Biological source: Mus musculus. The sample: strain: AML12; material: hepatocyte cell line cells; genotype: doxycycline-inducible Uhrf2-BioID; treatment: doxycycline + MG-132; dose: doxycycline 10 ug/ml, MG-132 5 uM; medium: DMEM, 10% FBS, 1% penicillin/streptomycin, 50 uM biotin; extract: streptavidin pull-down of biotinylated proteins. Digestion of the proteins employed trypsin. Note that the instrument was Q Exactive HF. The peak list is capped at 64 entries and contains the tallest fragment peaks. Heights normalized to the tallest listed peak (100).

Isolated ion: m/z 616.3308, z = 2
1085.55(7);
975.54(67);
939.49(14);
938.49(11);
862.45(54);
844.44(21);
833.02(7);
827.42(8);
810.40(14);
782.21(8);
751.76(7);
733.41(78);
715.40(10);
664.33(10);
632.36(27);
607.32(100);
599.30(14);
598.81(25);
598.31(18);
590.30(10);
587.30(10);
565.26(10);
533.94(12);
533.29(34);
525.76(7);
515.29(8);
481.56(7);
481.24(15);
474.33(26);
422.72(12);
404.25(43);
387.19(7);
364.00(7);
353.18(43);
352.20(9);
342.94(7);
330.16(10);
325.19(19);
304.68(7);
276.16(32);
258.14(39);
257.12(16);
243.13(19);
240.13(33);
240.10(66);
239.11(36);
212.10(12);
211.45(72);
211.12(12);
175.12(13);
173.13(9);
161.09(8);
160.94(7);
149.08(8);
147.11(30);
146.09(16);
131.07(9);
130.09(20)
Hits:
1) QQLETVEKEK: 99%
Modified residues: none
Formula: C52H90N14O20
Precursor mass error: +1.2 ppm
Source protein: Nuclear mitotic apparatus protein 1 (Numa1, E9Q7G0)
Species: Mus musculus
Precursor neutral mass: 1230.647 Da
Stretches of unproven order: none
Marked peaks:
ion	m/z
y1-NH3	130.09
y1	147.11
b2-H2O	239.11
b2-NH3	240.10
LE internal	243.13
b2	257.12
y2-H2O	258.14
y2	276.16
ETV internal	330.16
b3-H2O	352.20
b3-NH3	353.18
EKE internal	387.19
y3	404.25
y7-H2O²⁺	422.72
b4-H2O	481.24
y4-H2O	515.29
y4	533.29
prec-H2O²⁺	607.32
y5	632.36
y6-H2O	715.40
y6	733.41
b7-H2O	810.40
y7-H2O	844.44
y7	862.45
b8-H2O	938.49
y8	975.54
b9	1085.55